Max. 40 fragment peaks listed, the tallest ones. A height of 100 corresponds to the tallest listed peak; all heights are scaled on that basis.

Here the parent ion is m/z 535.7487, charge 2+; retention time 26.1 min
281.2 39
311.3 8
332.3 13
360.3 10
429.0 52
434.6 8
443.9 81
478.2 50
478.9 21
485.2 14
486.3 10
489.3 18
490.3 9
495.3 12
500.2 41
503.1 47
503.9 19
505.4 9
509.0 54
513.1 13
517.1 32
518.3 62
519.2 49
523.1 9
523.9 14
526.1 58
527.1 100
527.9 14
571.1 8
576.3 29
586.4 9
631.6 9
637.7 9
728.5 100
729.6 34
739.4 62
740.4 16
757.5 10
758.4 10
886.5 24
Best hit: ALM[Oxidation]YSEANR, 0.99
Molecular formula: C44H71N13O16S
Theoretical neutral mass: 1069.4862 Da
Precursor error: -3.2 ppm
Cleavages seen: 6 of 8
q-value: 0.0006
Measured neutral mass: 1069.483 Da
Peak assignments:
p-H2O^2+ 527.1
y(7)^2+ 443.9
y(6) 739.4
y(8)^2+ 500.2
y(5) 576.3
y(7) 886.5
y(4) 489.3
y(6) M+1 740.4
b(3) 332.3
b(4) 495.3
y(3) 360.3
y(7)-H2O^2+ 434.6

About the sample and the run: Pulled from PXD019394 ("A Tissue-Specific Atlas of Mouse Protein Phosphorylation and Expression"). The material is from Mus musculus. Peptides were generated by digestion with trypsin. Spectra were recorded on LTQ Orbitrap using CID fragmentation. Fragment masses are of low resolution, good to about 0.5 m/z.